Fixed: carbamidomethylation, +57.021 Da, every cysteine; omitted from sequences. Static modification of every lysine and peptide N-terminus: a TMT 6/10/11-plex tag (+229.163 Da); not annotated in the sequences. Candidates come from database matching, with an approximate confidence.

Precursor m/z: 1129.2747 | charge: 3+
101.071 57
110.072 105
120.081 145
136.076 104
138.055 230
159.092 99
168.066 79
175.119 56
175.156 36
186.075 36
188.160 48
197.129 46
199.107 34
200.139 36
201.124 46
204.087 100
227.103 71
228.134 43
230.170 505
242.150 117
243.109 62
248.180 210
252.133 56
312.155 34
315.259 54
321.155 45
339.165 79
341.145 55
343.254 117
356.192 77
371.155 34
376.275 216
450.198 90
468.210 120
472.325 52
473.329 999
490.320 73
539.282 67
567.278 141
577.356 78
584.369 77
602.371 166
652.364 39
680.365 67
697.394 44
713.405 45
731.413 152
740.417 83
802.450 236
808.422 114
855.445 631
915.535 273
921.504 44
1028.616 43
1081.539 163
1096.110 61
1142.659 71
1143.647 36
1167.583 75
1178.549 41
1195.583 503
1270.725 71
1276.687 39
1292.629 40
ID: IFSYDPENPPGSEVLQIQNILAEEPK
Estimated confidence: firm, 99%
Theoretical neutral mass: 3384.7859 Da
Error: +4.8 ppm
Intensity explained: 76%
Backbone bonds with an ion: 17 of 25
Precursor neutral mass: 3384.802 Da
Explained peaks:
ion	m/z
y1	376.28
y2	473.33
y3	602.37
y4	731.41
y5	802.45
y6	915.54
y7	1028.62
y8	1142.66
y9	1270.73
y18^2+	1096.11
b1	343.25
b2	490.32
b3	577.36
b4	740.42
b5	855.45
b7	1081.54
b8	1195.58
b9	1292.63
y4-H2O	713.41
b8-NH3	1178.55
a1	315.26
a8	1167.58
internal PE-CO	199.11
internal NI-CO	200.14
internal PE	227.10
internal NI	228.13
internal LQ	242.15
internal QN	243.11
internal PPG	252.13
internal PPGS	339.17
internal PEN	341.15
internal IQN	356.19
internal PGSE	371.16
internal PPGSE	468.21
internal PPGSEV	567.28
immonium Q	101.07
immonium F	120.08
immonium Y	136.08
intact tag	230.17

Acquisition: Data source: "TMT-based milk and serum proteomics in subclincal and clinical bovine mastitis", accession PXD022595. The sample was taken from Bos taurus. Experimental condition: material: serum. Digestion was done with trypsin. Data were collected on Q Exactive.